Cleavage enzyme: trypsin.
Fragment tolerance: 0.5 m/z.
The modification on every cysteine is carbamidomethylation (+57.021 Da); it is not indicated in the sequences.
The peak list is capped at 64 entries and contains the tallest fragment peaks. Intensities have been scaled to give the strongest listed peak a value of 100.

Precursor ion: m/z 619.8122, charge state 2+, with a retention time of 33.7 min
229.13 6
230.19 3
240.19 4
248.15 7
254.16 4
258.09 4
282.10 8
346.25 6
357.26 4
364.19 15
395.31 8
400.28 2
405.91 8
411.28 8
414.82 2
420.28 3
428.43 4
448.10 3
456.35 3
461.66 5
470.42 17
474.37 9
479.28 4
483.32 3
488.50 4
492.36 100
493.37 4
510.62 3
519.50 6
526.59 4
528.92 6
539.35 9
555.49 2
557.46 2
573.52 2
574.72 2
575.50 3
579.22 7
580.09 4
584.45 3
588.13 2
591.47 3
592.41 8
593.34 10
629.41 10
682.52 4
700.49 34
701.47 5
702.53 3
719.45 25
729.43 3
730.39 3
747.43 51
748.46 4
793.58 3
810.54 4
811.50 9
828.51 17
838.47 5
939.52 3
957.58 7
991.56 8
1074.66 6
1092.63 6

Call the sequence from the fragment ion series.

Precursor record: m/z 619.8122 | charge 2+ | neutral mass 1237.610 Da.

y-ion ladder, read starting at the C-terminus, from H2O plus a proton (19.018):
y2 248.15: +229.13 = a gap that may be D + N, or K/Q + T (this step gives no order)
y3 395.31: +147.16 = F
y4 492.36: +97.05 = P
y5 629.41: +137.05 = H
y6 700.49: +71.08 = A
y7 828.51: +128.02 = K/Q
y8 957.58: +129.07 = E
Subtract the last y ion from the whole peptide (MH+): 281.04 = residues left unassigned

b ladder from the N-terminus, baseline proton = 1.007:
b? 411.28: +410.27 = residues left unassigned
b? 539.35: +128.07 = K/Q
b? 747.43: +208.08 = a gap that may be A + H (this step gives no order)
b? 991.56: +244.13 = a gap that may be D + E, or F + P, or L/I + M, or M(+15.99) + P (this step gives no order)
b? 1092.63: +101.07 = T
Interval from the last b ion to the full peptide (MH+ less H2O): 127.98 = K/Q

Together the steps give <281.04>E(K/Q)AHPFT(K/Q), with each open stretch written as its mass.

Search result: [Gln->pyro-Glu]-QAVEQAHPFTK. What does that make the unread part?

- [Gln->pyro-Glu]-QAV: calculated 281.138, observed 281.04
The peptide's calculated mass is 1237.609 Da.

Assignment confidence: 99%
Interpreted peaks: y2+ = 248.15 | a3+ = 254.16 | y3+ = 395.31 | y7-H2O++ = 405.91 | b4+ = 411.28 | y7++ = 414.82 | y8-H2O++ = 470.42 | y4-H2O+ = 474.37 | y8++ = 479.28 | y4+ = 492.36 | y4+ M+1 = 493.37 | b5+ = 539.35 | b6-H2O+ = 592.41 | b6-NH3+ = 593.34 | y5+ = 629.41 | y6-H2O+ = 682.52 | y6+ = 700.49 | y6+ M+1 = 701.47 | a7+ = 719.45 | b7-H2O+ = 729.43 | b7+ = 747.43 | b7+ M+1 = 748.46 | y7-H2O+ = 810.54 | y7-NH3+ = 811.50 | y7+ = 828.51 | y8-H2O+ = 939.52 | y8+ = 957.58 | b9+ = 991.56 | b10-H2O+ = 1074.66 | b10+ = 1092.63